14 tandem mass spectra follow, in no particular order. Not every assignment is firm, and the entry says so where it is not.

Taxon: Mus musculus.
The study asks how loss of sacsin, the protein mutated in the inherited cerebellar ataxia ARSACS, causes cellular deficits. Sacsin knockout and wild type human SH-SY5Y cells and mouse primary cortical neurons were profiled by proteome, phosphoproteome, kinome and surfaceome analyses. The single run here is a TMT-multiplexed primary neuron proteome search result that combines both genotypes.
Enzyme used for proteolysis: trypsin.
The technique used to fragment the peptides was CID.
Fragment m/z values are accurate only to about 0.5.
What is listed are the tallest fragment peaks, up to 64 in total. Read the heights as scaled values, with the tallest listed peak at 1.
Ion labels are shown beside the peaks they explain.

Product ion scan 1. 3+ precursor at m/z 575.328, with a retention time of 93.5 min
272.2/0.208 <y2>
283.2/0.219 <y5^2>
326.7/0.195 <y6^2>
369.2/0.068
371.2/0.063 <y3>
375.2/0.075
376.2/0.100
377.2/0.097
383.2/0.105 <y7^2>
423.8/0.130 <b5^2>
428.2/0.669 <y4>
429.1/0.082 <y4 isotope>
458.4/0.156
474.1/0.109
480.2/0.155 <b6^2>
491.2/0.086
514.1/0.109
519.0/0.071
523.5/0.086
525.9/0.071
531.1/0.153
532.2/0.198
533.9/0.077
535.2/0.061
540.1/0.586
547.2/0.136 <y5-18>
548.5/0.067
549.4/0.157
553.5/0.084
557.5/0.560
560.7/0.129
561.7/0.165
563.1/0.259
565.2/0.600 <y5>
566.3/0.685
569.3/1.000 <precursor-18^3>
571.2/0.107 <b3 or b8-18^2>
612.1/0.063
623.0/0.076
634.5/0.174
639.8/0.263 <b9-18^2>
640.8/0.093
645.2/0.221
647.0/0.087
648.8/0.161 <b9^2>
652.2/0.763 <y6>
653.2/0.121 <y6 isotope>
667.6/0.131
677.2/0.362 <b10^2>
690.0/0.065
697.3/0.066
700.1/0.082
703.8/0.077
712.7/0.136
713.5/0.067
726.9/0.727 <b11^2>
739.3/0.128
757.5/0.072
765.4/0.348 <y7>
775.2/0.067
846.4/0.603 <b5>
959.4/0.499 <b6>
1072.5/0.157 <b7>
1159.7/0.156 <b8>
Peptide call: (+229.16)-DLLGW(+31.99)LLSHGVPR [85%]
Modifications: a TMT 6/10/11-plex tag on the N-terminus and dioxidation on W5
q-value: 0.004
Measured neutral mass: 1722.962 Da
Order taken from the database: D1-W5, P12-R13

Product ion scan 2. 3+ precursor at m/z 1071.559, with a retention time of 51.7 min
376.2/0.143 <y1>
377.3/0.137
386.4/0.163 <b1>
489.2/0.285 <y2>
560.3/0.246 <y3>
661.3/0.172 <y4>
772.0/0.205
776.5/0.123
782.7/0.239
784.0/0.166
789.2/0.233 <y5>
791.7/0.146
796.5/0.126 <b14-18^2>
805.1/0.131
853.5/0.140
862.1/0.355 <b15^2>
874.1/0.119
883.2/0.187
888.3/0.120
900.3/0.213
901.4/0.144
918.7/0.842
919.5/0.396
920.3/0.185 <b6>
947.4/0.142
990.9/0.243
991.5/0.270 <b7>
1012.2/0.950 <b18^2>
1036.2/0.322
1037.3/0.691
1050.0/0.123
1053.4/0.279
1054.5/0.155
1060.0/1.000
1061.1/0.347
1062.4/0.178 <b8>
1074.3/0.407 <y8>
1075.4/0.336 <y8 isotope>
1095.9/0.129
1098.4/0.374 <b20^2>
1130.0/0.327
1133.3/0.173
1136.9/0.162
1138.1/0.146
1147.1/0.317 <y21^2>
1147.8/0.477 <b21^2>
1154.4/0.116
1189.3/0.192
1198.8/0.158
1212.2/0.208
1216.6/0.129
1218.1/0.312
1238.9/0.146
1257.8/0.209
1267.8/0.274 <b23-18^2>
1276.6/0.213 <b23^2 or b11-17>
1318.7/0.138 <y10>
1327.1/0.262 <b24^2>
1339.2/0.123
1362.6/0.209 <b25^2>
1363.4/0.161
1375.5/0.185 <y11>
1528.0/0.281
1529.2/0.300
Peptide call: (+229.16)-RNFSSVAASSGNTTLN(+0.98)GEDGVEQTAIK(+229.16) [55%] / (+229.16)-RNFSSVAASSGNTTLNGEDGVEQTAIK(+229.16) selected as M+1 [35%]
Measured neutral mass: 3211.655 Da

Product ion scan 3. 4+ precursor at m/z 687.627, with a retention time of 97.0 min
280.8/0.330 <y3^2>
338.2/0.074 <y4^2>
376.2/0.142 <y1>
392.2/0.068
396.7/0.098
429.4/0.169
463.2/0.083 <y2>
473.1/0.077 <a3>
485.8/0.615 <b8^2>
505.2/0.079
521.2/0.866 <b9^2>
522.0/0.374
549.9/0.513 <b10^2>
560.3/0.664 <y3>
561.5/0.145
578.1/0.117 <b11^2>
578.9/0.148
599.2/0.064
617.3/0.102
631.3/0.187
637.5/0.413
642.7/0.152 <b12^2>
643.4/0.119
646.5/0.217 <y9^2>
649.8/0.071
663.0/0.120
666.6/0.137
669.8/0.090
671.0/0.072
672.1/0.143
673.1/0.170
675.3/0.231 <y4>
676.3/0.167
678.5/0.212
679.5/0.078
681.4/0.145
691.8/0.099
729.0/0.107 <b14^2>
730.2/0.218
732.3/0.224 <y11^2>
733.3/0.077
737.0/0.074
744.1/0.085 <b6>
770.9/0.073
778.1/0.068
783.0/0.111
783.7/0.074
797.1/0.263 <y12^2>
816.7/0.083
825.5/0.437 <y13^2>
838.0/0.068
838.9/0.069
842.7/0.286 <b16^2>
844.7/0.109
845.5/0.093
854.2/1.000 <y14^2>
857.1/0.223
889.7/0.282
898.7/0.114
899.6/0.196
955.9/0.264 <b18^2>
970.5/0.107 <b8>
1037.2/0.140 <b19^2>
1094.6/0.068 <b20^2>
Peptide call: (+229.16)-GDVSGVLIAGGEN(+0.98)GNIILYDPSK(+229.16) [90%]
Modifications: a TMT 6/10/11-plex tag on the N-terminus, deamidation on N13 and a TMT 6/10/11-plex tag on K23
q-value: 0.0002
Measured neutral mass: 2746.479 Da
Order taken from the database: G1-V6, N13-G14, N15-I16

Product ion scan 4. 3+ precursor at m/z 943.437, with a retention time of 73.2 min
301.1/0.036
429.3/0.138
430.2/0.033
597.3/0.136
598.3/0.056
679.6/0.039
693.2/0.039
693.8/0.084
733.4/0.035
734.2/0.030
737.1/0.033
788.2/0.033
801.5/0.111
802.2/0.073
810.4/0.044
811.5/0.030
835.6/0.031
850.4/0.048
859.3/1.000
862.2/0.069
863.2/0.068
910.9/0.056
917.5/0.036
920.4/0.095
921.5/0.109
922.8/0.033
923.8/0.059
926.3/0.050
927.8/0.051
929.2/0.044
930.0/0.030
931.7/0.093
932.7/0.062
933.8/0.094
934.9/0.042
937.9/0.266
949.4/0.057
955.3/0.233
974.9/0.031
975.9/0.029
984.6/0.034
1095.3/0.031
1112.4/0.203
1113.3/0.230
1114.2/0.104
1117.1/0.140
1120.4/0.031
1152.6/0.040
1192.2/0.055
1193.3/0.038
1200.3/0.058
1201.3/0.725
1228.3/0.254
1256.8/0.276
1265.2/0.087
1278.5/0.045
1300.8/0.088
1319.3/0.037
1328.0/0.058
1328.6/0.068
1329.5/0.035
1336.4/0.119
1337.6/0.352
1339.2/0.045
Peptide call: no peptide assigned
Measured neutral mass: 2827.289 Da

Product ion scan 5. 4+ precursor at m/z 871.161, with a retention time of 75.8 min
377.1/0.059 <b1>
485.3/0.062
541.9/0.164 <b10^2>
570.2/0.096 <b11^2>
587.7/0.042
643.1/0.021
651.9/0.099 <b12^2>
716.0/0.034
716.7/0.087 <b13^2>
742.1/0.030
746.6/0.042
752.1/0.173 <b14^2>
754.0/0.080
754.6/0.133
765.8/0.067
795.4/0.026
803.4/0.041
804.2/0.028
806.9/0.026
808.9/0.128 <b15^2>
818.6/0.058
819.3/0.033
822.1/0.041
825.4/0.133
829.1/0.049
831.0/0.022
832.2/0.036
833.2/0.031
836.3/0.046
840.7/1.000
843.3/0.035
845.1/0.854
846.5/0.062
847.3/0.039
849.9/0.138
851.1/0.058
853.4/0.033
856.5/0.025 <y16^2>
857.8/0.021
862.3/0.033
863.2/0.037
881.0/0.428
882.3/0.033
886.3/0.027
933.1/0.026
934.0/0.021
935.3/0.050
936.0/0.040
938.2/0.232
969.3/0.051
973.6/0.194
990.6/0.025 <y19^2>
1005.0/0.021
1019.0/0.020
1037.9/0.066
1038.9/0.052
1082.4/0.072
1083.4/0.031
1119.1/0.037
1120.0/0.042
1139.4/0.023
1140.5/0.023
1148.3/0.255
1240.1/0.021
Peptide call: (+229.16)-FPPLGGGGGIGYEANPGVPPATM(+57.02)SGSMMGSDMR [10%] / (+229.16)-FPPLGGGGGIGYEANPGVPPATMSGSM(+57.02)MGSDMR [10%] / (+229.16)-FPPLGGGGGIGYEANPGVPPATMSGSMM(+57.02)GSDMR [10%] / (+229.16)-FPPLGGGGGIGYEANPGVPPATMSGSMMGSDM(+57.02)R [5%]
Measured neutral mass: 3480.615 Da

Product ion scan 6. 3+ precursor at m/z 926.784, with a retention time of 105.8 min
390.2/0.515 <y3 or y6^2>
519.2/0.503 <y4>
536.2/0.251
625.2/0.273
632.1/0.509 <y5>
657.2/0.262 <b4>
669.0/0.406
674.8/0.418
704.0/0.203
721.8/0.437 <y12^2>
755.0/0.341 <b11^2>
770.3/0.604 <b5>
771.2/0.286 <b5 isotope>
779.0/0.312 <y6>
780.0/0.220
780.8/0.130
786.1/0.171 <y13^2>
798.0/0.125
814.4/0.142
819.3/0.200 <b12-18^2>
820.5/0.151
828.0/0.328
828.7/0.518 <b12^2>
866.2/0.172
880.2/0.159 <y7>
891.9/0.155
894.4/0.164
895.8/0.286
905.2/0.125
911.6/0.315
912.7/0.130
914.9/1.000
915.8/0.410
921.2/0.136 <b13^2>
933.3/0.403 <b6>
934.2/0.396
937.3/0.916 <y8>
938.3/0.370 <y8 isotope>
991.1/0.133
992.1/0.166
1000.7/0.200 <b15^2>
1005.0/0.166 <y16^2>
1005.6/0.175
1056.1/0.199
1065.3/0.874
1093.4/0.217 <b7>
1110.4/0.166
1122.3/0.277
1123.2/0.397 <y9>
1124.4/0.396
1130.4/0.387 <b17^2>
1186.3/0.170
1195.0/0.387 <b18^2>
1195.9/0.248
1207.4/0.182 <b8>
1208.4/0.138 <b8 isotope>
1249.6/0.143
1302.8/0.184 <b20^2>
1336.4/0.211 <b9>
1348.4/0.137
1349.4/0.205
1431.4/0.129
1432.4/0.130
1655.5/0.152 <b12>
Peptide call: (+229.16)-VQSLLYC(+57.02)NEN(+0.98)GFWGTFLESQR [85%] / (+229.16)-VQSLLYC(+57.02)N(+0.98)ENGFWGTFLESQR [5%]
Modifications: a TMT 6/10/11-plex tag on the N-terminus, carbamidomethylation on C7 and deamidation on N10
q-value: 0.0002
Measured neutral mass: 2777.330 Da
Order taken from the database: V1-L4, N10-G11, S19-Q20

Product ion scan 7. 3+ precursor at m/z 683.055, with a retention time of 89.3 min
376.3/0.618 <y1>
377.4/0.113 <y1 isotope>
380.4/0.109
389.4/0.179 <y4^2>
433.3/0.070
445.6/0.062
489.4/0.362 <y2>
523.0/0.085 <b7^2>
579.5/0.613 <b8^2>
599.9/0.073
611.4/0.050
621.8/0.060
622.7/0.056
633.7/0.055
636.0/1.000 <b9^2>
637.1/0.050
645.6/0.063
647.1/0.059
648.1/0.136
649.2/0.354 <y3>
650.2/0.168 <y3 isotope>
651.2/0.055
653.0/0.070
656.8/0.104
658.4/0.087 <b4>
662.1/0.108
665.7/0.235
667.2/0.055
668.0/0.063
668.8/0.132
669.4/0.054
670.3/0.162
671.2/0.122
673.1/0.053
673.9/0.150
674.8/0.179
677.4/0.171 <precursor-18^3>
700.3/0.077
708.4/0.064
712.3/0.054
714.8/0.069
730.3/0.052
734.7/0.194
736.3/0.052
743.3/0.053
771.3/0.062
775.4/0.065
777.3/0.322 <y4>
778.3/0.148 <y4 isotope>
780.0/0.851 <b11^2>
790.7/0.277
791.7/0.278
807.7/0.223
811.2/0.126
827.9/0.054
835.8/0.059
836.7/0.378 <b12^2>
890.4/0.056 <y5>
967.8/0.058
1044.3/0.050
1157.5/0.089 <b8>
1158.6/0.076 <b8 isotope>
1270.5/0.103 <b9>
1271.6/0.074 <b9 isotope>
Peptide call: (+229.16)-LIN(+0.98)SQEELIQC(+57.02)LK(+229.16) [95%]
Modifications: a TMT 6/10/11-plex tag on the N-terminus, deamidation on N3, carbamidomethylation on C11 and a TMT 6/10/11-plex tag on K13
Measured neutral mass: 2046.143 Da
Order taken from the database: L1-S4, Q5-E7

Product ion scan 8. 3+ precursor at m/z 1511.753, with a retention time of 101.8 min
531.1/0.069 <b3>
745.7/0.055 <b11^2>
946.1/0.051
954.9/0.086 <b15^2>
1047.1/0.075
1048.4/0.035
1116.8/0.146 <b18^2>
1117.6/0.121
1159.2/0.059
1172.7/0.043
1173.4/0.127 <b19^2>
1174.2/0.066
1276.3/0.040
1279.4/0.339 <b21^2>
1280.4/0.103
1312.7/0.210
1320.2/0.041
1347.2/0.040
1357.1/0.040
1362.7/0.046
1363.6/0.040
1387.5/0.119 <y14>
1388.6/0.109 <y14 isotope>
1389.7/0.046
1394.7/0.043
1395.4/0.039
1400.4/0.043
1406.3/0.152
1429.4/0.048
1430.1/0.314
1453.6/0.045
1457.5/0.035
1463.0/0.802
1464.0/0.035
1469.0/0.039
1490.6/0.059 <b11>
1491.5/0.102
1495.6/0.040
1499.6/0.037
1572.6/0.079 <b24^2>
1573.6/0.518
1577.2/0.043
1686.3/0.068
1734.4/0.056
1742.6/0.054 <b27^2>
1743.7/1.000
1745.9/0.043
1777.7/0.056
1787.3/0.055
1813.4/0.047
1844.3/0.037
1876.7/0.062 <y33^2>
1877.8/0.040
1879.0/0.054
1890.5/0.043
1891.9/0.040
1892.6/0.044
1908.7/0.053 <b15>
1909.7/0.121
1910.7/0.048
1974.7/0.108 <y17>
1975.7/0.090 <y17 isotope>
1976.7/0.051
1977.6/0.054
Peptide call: (+229.16)-ADDTFEALRIEPFSSPPELPDVMK(+229.16)PQDSGGSANEQAVQ selected as M+2 [40%] / (+229.16)-ADDTFEALRIEPFSSPPELPDVMK(+229.16)PQDSGGSAN(+0.98)EQAVQ selected as M+1 [20%] / (+229.16)-ADDTFEALRIEPFSSPPELPDVMK(+229.16)PQ(+0.98)DSGGSANEQAVQ selected as M+1 [5%] / (+229.16)-ADDTFEALRIEPFSSPPELPDVMK(+229.16)PQDSGGSANEQAVQ(+0.98) selected as M+1 [5%]
Measured neutral mass: 4532.237 Da (M+2 peak)

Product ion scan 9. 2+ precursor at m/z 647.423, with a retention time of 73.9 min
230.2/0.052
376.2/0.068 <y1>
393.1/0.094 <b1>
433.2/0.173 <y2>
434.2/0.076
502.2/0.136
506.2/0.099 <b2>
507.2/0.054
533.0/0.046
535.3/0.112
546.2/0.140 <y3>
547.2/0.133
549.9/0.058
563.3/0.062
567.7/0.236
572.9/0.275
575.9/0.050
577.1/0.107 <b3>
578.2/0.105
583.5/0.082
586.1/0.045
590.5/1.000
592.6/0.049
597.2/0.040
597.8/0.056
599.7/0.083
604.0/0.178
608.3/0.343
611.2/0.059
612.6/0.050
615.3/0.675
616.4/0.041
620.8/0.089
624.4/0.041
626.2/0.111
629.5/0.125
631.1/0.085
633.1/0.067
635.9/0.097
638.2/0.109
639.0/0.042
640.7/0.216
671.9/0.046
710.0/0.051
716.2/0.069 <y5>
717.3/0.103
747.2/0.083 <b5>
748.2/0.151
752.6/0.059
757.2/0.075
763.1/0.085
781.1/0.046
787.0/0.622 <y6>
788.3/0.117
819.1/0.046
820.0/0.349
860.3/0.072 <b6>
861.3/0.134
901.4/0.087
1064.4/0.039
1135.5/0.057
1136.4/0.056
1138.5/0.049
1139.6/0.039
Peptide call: (+229.16)-YLAAVLGK(+229.16) selected as M+1 [60%]
Measured neutral mass: 1292.831 Da (M+1 peak)

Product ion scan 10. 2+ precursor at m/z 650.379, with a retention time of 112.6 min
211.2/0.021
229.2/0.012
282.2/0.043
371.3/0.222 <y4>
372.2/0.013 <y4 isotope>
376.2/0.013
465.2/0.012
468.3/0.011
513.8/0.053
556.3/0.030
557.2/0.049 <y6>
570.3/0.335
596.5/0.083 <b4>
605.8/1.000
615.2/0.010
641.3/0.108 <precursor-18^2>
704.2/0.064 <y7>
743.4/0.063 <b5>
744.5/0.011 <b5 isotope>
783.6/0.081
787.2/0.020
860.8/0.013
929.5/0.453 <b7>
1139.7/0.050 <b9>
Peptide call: (+229.16)-GPLVFGEPIAA [90%]
Modifications: a TMT 6/10/11-plex tag on the N-terminus
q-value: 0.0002
Measured neutral mass: 1298.743 Da
Order taken from the database: G1-V4, G6-E7, P8-I9

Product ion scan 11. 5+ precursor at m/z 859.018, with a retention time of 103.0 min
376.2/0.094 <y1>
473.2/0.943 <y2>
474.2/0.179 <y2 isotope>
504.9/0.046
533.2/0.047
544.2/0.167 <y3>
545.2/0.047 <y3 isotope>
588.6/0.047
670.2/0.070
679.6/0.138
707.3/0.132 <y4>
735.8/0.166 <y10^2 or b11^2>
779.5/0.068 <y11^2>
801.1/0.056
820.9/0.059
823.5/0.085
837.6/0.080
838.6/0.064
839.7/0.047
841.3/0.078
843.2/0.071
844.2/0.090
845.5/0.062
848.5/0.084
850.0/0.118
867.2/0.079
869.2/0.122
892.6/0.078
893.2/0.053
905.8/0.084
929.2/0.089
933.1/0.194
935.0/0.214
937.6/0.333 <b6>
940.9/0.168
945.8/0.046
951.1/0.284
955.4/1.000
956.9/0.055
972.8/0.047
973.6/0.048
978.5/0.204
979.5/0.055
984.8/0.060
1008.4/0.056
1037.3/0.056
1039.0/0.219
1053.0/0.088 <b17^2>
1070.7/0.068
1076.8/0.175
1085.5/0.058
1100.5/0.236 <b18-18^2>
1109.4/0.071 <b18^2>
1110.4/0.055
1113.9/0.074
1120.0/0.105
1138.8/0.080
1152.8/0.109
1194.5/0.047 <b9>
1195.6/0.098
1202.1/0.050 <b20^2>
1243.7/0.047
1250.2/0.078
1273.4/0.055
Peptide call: (+229.16)-SIQYTDAGEYIC(+57.02)TASNTIGQDSQSMYLEVQYAPK(+229.16) selected as M+1 [90%]
Modifications: a TMT 6/10/11-plex tag on the N-terminus, carbamidomethylation on C12 and a TMT 6/10/11-plex tag on K34
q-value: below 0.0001
Measured neutral mass: 4290.054 Da (M+1 peak)
Order taken from the database: S1-D6, A7-E9, Y10-T17, G19-Q20, D21-Q23, S24-Q30

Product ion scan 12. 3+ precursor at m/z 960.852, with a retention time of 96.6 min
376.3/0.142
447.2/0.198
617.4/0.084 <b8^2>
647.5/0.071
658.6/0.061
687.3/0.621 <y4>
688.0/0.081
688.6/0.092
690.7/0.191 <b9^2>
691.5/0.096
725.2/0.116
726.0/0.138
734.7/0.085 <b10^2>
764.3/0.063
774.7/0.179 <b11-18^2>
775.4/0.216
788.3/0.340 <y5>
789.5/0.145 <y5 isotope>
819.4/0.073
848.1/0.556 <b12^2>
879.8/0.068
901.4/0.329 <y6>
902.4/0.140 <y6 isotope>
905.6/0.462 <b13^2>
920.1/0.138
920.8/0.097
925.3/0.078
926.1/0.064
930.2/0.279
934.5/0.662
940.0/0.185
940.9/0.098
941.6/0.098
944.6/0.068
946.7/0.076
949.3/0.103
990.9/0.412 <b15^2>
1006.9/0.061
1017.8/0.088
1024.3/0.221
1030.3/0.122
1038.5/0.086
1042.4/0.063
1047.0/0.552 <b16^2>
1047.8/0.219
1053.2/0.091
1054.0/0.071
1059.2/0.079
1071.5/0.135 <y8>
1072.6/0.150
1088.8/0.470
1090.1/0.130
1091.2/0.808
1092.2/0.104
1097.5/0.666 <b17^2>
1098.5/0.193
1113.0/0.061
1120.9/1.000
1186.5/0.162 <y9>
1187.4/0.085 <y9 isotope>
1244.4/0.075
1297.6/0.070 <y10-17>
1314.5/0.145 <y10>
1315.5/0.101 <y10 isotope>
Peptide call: (+229.16)-AIYIHC(+57.02)DMFSVQN(+0.98)GLLTPTLK(+229.16) [98%]
Modifications: a TMT 6/10/11-plex tag on the N-terminus, carbamidomethylation on C6, deamidation on N13 and a TMT 6/10/11-plex tag on K21
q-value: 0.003
Measured neutral mass: 2879.534 Da
Order taken from the database: A1-M8, G14-L15, P18-K21

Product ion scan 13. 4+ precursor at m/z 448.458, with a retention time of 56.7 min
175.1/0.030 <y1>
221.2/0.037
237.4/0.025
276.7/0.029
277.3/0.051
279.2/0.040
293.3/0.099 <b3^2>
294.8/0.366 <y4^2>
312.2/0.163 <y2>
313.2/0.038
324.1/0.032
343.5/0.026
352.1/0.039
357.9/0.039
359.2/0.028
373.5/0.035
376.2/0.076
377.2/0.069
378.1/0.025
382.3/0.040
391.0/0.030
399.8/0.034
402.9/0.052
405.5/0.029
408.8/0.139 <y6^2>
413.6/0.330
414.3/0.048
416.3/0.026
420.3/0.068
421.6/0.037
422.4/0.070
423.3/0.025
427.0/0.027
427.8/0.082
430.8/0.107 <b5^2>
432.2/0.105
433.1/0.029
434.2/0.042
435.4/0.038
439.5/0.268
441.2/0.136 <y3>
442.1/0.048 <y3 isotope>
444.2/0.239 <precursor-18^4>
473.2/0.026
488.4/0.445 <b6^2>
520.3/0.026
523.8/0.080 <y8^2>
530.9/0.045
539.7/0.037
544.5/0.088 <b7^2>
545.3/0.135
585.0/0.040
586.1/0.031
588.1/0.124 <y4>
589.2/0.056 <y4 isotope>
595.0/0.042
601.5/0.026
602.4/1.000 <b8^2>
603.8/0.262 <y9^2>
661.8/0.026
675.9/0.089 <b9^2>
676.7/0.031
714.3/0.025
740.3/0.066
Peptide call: (+229.16)-FAHC(+57.02)DDLDFEHR [99%]
Modifications: a TMT 6/10/11-plex tag on the N-terminus and carbamidomethylation on C4
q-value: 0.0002
Measured neutral mass: 1789.803 Da
Order taken from the database: F1-H3

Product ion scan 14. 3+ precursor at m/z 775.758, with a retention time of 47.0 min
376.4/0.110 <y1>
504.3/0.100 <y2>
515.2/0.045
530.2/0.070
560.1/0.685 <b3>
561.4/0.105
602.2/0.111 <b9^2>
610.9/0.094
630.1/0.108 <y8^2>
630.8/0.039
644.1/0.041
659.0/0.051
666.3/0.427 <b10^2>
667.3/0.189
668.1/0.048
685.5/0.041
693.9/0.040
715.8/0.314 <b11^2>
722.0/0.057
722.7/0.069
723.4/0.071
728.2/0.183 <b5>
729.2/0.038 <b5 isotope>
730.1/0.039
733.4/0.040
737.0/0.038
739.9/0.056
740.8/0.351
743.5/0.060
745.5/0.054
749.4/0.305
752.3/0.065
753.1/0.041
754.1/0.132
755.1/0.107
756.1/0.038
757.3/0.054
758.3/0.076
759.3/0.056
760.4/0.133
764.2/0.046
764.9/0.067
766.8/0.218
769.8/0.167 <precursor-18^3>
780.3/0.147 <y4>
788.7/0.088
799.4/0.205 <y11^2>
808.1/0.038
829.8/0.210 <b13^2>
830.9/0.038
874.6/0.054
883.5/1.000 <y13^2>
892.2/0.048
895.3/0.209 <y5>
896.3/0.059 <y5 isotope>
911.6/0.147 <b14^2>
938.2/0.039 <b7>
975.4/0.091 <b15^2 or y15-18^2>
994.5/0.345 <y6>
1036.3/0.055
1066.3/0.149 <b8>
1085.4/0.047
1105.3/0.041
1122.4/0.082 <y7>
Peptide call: (+229.16)-QSDPAPLQHQVDIYQK(+229.16) [99%]
Modifications: a TMT 6/10/11-plex tag on the N-terminus and a TMT 6/10/11-plex tag on K16
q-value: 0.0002
Measured neutral mass: 2324.252 Da
Order taken from the database: Q1-D3, P4-A5, P6-L7